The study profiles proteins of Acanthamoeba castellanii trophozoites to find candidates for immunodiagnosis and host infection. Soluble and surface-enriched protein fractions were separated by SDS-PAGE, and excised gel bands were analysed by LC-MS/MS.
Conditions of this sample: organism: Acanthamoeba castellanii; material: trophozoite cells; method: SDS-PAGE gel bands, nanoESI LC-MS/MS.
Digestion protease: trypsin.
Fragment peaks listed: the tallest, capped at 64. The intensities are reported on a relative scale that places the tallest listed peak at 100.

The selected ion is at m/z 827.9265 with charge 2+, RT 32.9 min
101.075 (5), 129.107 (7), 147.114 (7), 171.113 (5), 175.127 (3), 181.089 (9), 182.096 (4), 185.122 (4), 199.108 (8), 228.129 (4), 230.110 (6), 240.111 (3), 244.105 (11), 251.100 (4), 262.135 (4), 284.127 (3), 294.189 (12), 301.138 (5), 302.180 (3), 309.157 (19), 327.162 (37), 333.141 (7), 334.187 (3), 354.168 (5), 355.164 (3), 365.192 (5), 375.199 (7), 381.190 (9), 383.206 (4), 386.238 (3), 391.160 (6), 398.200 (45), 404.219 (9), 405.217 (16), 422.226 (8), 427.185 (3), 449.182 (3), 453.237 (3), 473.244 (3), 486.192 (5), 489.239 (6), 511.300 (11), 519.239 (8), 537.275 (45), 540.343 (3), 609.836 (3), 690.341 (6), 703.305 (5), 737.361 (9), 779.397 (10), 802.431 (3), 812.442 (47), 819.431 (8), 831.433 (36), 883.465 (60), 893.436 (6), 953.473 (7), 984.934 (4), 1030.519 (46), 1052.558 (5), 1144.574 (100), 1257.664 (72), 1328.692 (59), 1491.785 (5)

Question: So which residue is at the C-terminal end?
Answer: K = lysine.

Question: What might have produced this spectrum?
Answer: PTQALNFAFKDQFK
How sure: very strong

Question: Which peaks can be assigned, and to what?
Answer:
147.114	y1
171.113	a2
199.108	b2
230.110	internal-TQ
309.157	b3-H2O
327.162	b3
375.199	internal-LNF
391.160	internal-DQF
398.200	b4
405.217	y3-NH3
537.275	y4
779.397	y13 2+
812.442	y6
819.431	parent-NH3 2+
883.465	y7
1030.519	y8
1144.574	y9
1257.664	y10
1328.692	y11

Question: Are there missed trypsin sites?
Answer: 1 (after K10).

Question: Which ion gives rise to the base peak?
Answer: For m/z 1144.574, the assignment is y9: the last 9 residues (NFAFKDQFK), charge 1+.

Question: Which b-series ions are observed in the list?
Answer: b2, b3 and b4.

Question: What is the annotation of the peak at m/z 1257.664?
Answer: The ion observed at m/z 1257.664 is y10. It represents the last 10 residues (LNFAFKDQFK), charge 1+.